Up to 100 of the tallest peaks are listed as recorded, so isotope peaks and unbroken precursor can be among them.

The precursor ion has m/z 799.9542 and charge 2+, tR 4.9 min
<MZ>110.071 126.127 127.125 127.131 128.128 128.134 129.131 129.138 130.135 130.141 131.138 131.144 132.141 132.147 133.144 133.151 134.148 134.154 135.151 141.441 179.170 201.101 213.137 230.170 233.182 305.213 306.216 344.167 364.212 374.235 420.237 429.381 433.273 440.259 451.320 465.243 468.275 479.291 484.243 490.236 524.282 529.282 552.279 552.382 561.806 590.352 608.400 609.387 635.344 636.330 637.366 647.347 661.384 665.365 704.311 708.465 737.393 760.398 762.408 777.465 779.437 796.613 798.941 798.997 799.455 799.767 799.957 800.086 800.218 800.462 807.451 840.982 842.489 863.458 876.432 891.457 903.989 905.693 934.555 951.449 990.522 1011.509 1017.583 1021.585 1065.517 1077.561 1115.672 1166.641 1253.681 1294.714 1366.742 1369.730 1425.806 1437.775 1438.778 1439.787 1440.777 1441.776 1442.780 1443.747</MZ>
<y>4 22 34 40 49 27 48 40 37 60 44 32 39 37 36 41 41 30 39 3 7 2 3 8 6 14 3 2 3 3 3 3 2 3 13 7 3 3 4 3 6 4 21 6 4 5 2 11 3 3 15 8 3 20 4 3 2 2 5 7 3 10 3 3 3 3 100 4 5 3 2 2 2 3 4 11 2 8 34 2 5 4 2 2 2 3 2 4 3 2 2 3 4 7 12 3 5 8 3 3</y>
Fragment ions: 126.127 is reporter; 127.125 is reporter; 127.131 is reporter; 128.128 is reporter; 128.134 is reporter; 129.131 is reporter; 129.138 is reporter; 130.135 is reporter; 130.141 is reporter; 131.138 is reporter; 131.144 is reporter; 132.141 is reporter; 132.147 is reporter; 133.144 is reporter; 133.151 is reporter; 134.148 is reporter; 134.154 is reporter; 135.151 is reporter; 305.213 is tag ion; 306.216 is tag ion isotope; 451.320 is y(1); 465.243 is b(1); 484.243 is internal PEVGT; 524.282 is a(2); 552.279 is b(2); 609.387 is y(3); 637.366 is a(3); 647.347 is b(3)-H2O; 665.365 is b(3); 708.465 is y(4); 762.408 is b(4); 799.957 is p²⁺; 800.462 is p²⁺ isotope; 863.458 is a(5); 891.457 is b(5); 934.555 is y(6); 990.522 is b(6)
Interpretation: (tmtpro)-C(cam)SLPEVGTK(tmtpro), probability 99%
Calculated monoisotopic mass: 1597.8995 Da
Error: -3.5 ppm
Cleavages seen: 7 of 8
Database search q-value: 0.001
Protein: Glycine cleavage system H protein, mitochondrial (GCSH, P23434)
Termini: one end was not made by the enzyme
Residues the ladder does not order: G7-T8

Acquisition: The specimen is from Homo sapiens. Recorded for this sample: run type: fraction series; material: spinal cord tissue; extract: high-pH reversed-phase peptide fraction; fraction: 87. Enzyme: trypsin. The spectra come from Orbitrap Astral, and fragmentation was by HCD.